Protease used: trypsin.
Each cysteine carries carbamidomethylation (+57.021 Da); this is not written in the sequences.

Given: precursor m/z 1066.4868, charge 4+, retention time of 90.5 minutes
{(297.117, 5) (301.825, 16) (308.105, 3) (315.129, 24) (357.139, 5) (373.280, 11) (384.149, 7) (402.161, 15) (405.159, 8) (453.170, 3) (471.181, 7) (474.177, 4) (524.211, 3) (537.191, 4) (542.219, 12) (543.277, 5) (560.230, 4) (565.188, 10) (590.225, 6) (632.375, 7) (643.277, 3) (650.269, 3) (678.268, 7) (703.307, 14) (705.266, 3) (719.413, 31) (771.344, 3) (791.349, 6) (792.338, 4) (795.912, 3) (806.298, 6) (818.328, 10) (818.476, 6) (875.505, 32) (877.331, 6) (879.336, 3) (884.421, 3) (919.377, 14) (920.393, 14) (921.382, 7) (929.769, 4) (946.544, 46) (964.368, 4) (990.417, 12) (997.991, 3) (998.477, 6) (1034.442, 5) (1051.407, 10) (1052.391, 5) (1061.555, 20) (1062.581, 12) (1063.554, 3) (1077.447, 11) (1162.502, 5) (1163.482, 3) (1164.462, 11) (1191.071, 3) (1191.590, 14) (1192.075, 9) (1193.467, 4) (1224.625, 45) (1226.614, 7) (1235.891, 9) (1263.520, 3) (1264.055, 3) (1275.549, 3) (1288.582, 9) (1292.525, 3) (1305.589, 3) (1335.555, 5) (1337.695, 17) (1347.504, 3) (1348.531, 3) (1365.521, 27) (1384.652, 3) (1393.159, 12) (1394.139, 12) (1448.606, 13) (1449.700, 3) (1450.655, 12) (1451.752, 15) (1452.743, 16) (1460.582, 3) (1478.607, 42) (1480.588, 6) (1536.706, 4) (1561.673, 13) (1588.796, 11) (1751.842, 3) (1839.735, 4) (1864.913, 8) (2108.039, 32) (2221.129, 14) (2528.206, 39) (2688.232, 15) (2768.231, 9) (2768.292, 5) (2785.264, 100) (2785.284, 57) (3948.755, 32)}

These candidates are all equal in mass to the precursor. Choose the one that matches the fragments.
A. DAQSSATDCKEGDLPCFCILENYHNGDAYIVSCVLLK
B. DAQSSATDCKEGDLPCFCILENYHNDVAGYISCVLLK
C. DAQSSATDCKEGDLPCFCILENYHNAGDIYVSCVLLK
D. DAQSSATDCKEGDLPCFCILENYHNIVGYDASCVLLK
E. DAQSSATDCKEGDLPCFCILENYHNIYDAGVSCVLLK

Candidate E. Matched b and y ions: 23 for A, 22 for B, 23 for C, 23 for D and 27 for E.

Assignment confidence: 99%
Annotated peaks: 2785.28 y23; 946.54 y9; 1224.63 y11; 1478.61 b14; 2528.21 y21; 3948.76 y34; 875.51 y8; 2108.04 y18; 719.41 y6; 1365.52 b13; 315.13 b3; 1061.56 y10; 1337.70 y12; 1452.74 y13 isotope; 2688.23 y22; 1451.75 y13; 402.16 b4; 2221.13 y19; 542.22 b6-H2O; 1393.16 y23++; 1588.80 y14; 373.28 y3; 565.19 int PCFC; 405.16 int PCF; 678.27 int PCFCI; 471.18 b5-H2O; 632.38 y5; 384.15 b4-H2O; 818.48 y7; 297.12 b3-H2O; 2768.29 y23-NH3; 1193.47 b11; 560.23 b6; 1460.58 b14-H2O; 643.28 b7-H2O; 524.21 b10-NH3++; 1347.50 b13-H2O; 1191.07 y20++; 997.99 y17++; 1384.65 y23-NH3++; 308.11 int CF; 1449.70 y24++